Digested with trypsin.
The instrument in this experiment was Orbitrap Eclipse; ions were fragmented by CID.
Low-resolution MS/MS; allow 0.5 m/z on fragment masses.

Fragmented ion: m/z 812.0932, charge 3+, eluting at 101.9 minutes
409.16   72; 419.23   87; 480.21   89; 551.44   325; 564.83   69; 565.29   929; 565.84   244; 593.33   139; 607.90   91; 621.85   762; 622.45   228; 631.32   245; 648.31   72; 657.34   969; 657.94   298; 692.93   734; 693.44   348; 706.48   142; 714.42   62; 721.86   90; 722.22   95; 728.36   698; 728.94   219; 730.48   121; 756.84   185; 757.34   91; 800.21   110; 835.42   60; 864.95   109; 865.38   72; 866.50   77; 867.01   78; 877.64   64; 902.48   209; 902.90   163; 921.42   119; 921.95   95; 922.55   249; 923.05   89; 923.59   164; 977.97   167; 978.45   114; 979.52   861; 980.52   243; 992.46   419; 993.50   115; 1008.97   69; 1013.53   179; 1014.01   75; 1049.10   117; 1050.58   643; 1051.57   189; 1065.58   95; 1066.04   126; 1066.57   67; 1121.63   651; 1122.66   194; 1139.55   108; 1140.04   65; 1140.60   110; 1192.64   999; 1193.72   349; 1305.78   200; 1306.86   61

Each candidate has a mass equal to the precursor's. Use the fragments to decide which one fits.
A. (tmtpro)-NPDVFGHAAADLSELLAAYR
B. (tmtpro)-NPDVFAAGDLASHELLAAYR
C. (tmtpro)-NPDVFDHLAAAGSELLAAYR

The answer is (tmtpro)-NPDVFDHLAAAGSELLAAYR, option C. Matching the b and y ions to the spectrum gives 19 for A, 19 for B and 31 for C.

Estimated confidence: 0.99
Matched peaks: 409.16 y3 | 480.21 y4 | 593.33 y5 | 706.48 y6 | 835.42 y7 | 922.55 y8 | 979.52 y9 | 1050.58 y10 | 1121.63 y11 | 1192.64 y12 | 1305.78 y13 | 722.22 y14 2+ | 902.48 y17 2+ | 1008.97 y19 2+ | 419.23 b1 | 631.32 b3 | 730.48 b4 | 877.64 b5 | 992.46 b6 | 565.29 b7 2+ | 621.85 b8 2+ | 657.34 b9 2+ | 692.93 b10 2+ | 728.36 b11 2+ | 756.84 b12 2+ | 864.95 b14 2+ | 921.42 b15 2+ | 977.97 b16 2+ | 1013.53 b17 2+ | 1049.10 b18 2+ | 980.52 y9 isotope | 993.50 b6 isotope | 1051.57 y10 isotope | 1122.66 y11 isotope | 1193.72 y12 isotope | 1306.86 y13 isotope